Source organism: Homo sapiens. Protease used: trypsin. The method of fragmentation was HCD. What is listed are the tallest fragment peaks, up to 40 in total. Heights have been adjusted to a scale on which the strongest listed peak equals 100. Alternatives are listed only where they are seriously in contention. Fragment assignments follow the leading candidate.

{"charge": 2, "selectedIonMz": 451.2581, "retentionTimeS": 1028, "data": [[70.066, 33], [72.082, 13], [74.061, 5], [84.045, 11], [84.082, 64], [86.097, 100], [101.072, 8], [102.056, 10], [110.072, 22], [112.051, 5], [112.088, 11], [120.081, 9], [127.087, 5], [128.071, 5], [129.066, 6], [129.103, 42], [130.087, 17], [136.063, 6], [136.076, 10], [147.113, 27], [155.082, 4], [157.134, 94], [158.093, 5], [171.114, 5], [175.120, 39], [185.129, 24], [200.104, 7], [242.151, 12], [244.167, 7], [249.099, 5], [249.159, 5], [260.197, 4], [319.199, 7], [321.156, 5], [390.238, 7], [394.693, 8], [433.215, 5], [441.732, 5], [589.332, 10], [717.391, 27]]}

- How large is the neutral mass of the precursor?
  900.502 Da [(m/z − 1.00728) × 2].

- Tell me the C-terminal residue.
  K, that is, lysine.

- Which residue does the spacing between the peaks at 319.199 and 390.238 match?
  Peak-to-peak difference 71.039; matches alanine (A), residue mass 71.037.

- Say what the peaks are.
  74.06 imm. T, 84.05 imm. Q-NH3, 84.08 imm. K-NH3, 86.10 imm. L/I, 101.07 imm. Q, 129.07 int(GA), 129.10 y1-H2O, 130.09 y1-NH3, 147.11 y1, 157.13 a2, 171.11 int(LG), 185.13 b2, 200.10 int(AQ), 242.15 b3, 319.20 y3, 390.24 y4, 589.33 y6, 717.39 y8

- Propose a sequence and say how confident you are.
  ALGAAQATAK (almost certain, 99%)

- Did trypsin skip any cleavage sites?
  No.

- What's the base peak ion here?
  What appears at m/z 86.097 is imm. L/I, namely the immonium ion of leucine or isoleucine.

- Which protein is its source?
  Prefoldin subunit 5 (PFDN5, Q99471), residues 144 to 153.